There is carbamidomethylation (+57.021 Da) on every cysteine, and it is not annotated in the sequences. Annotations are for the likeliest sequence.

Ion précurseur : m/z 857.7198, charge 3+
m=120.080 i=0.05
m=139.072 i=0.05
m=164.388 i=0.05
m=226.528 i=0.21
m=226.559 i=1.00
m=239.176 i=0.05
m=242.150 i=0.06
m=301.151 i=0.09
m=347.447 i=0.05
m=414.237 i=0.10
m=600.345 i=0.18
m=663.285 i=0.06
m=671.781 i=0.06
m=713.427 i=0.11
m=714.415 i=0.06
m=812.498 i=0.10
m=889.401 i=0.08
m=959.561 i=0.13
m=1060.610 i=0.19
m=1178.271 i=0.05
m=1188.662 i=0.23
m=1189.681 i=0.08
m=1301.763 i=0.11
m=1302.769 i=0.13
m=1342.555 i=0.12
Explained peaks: 1342.555 y11 | 671.781 y11²⁺ | 889.401 b9
Best match: MDVCIAAAGILNPDTDCLEYDSK
Assignment confidence: 0.60

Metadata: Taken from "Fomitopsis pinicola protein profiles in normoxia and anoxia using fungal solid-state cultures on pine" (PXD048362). Organism(s): Fomitopsis pinicola. Peptides were generated by digestion with trypsin. Instrument | Orbitrap Exploris 480.